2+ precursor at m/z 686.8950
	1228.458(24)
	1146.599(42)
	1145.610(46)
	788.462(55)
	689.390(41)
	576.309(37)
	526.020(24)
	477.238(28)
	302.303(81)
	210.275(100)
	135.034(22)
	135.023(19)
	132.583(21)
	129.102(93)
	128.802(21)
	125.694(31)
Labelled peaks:
m/z 477.238: y5
m/z 576.309: y6
m/z 689.390: y7
m/z 788.462: y8
m/z 1145.610: y11
Match: KVDEIVLVGGSTR - probable
Mods: none; Formula: C59H105N17O20; Theoretical neutral mass: 1371.7722 Da; Intensity explained: 30%; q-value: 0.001; Observed mass: 1371.775 Da; Order taken from the database: K1-V2, D3-I5, G9-R13

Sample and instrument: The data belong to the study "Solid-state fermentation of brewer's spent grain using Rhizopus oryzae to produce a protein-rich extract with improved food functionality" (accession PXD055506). Species listed for the study: Hordeum vulgare and Rhizopus arrhizus. Experimental condition: treatment: solid-state fermentation with Rhizopus oryzae; material: brewer's spent grain. The protease here was trypsin. The instrument in this experiment was Q Exactive HF; ions were fragmented by HCD.